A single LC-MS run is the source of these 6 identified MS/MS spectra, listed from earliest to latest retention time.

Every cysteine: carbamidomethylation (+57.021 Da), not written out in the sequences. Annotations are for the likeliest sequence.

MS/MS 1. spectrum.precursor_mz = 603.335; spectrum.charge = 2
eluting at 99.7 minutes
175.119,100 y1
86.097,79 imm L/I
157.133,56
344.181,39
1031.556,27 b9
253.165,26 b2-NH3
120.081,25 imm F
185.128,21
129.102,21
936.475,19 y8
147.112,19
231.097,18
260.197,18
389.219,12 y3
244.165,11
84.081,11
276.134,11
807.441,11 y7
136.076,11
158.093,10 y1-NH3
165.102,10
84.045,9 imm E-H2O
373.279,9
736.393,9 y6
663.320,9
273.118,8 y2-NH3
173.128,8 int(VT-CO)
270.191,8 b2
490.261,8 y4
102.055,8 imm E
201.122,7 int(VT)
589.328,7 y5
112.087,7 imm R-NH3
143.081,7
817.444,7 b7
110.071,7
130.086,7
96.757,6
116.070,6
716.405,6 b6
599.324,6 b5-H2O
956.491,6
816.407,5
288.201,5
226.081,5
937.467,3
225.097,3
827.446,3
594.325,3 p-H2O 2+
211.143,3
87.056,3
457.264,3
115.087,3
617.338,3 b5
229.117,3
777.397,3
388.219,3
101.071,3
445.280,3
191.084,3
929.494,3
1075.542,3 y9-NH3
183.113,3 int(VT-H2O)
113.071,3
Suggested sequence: LREAFVTVDR
Certainty: firm
Runners-up: none close
Chemical formula: C53H88N16O16
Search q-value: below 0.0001
Protein: RRM domain-containing protein (TRIADDRAFT_51418, B3RIY8)
Location: 40-49
Order not shown by the fragments: L1-R2, V8-D9

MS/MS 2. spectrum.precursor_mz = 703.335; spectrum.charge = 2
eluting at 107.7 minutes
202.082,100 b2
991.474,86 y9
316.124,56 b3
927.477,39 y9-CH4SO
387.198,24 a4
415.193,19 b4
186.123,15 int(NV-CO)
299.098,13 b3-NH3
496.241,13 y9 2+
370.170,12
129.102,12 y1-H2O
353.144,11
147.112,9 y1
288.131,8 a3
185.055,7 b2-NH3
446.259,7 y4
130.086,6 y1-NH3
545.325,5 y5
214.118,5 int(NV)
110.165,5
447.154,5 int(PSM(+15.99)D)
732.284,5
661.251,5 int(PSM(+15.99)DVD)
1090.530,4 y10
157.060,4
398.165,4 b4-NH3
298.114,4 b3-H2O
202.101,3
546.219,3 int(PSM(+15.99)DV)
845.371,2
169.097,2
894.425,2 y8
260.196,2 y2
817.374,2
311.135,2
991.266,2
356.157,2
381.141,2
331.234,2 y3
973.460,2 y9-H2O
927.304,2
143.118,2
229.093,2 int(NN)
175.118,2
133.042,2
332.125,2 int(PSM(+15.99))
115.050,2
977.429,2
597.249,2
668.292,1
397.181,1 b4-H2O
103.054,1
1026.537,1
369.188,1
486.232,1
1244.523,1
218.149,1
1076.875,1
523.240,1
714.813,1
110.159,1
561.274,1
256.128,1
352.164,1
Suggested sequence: SNNVPSM(+15.99)DVDALK
Certainty: firm
Runners-up: none close
Chemical formula: C57H96N16O23S
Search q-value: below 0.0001
Protein: Large ribosomal subunit protein uL1 (TRIADDRAFT_63100, B3RRK5)
Location: 78-90
Order not shown by the fragments: S1-N2, S6-D8

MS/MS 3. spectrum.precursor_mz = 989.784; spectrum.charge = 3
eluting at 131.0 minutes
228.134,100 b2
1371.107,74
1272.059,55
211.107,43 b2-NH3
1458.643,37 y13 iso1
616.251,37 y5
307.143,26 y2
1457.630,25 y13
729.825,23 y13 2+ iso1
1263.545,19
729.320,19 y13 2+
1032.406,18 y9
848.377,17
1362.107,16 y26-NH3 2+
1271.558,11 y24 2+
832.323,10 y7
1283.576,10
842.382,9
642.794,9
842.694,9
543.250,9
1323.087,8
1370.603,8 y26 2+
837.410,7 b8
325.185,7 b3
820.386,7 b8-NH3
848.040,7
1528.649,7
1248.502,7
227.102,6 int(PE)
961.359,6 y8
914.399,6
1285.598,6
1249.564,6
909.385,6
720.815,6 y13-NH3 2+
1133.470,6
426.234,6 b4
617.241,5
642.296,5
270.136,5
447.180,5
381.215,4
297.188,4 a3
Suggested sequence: VQPTPENANLSSSNAPINTAETDGHDCK
Certainty: good
Runners-up: none close
Chemical formula: C120H191N37O49S
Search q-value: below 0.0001
Protein: ubiquitinyl hydrolase 1 (TRIADDRAFT_55609, B3RVD0)
Location: 114-141
Order not shown by the fragments: V1-Q2, P5-A8, N9-A15, P16-T19, T22-D23, G24-D26, C27-K28

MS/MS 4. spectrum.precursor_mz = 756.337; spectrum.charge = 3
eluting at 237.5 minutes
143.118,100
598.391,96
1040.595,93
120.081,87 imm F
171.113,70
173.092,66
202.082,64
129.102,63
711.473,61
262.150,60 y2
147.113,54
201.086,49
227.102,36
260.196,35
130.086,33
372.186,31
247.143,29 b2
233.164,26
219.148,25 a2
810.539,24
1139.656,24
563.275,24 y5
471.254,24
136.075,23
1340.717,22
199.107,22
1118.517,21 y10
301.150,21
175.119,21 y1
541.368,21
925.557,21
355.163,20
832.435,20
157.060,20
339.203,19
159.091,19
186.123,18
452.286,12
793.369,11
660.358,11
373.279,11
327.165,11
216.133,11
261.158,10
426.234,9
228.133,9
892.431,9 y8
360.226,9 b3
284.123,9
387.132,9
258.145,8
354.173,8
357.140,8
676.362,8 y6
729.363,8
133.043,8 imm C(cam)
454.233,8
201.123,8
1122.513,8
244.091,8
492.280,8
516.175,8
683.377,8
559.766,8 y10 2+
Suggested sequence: FVLCPECENPETDLSVDSR
Certainty: good
Runners-up: none close
Chemical formula: C94H147N25O36S2
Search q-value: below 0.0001
Protein: Eukaryotic translation initiation factor 5 (TRIADDRAFT_50382, B3RYX9)
Location: 96-114
Order not shown by the fragments: F1-V2, C4-N9, P10-E11, T12-D13, S15-D17

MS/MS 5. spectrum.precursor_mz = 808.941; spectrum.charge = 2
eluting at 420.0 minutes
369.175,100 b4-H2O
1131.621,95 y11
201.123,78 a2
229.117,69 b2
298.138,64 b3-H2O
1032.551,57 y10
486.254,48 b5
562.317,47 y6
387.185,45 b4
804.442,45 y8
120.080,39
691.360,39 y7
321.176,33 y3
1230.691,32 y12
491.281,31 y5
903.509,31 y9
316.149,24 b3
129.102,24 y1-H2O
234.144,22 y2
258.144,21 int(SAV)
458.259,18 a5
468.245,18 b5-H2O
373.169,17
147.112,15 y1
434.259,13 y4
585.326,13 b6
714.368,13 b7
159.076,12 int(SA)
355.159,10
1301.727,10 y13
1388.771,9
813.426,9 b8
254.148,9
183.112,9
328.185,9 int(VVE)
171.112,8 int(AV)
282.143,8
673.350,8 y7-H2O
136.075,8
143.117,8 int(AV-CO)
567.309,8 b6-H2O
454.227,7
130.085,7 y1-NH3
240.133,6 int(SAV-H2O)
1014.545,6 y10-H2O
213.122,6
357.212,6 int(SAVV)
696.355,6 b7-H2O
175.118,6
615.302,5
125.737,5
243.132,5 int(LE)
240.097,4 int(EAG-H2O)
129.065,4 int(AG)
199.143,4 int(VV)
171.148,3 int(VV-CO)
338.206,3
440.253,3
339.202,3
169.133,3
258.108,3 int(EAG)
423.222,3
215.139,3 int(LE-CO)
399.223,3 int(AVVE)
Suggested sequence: DLSAVVEVLEAGLSSK
Certainty: firm
Runners-up: none close
Chemical formula: C70H121N17O26
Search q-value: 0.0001
Protein: Alanine--tRNA ligase (TRIADDRAFT_23916, B3RVT0)
Location: 848-863
Order not shown by the fragments: D1-L2

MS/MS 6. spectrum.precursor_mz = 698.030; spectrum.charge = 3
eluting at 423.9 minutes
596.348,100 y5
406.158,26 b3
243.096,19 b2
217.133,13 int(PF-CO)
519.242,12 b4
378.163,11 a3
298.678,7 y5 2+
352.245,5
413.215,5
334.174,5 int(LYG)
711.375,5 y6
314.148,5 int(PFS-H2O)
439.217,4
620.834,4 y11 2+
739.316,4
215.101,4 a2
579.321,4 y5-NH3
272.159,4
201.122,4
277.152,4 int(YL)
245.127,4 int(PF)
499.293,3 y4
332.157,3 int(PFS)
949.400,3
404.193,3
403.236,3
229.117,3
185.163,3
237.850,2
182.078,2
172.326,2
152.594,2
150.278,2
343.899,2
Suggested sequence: (+42.01)-AEYLYGLPFSVVDPPNLR
Certainty: good
Runners-up: none close
Chemical formula: C99H146N22O28
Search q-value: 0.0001
Protein: Oligosaccharyltransferase complex subunit (TRIADDRAFT_36421, B3S635)
Location: 2-19
Order not shown by the fragments: A1-E2, Y5-L7, P8-V12, P15-R18

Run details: The specimen is from Trichoplax sp. H2. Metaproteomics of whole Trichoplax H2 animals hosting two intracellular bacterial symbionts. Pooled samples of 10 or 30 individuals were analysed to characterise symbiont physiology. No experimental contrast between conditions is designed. FASP digestion of pooled Trichoplax (10 or 30 animals), 0.8-3 ug peptide, nanoLC 75 cm C18 column with 460 min gradient, Q Exactive Plus. The sample: material: whole animals. Protein cleavage by trypsin. These are HCD spectra.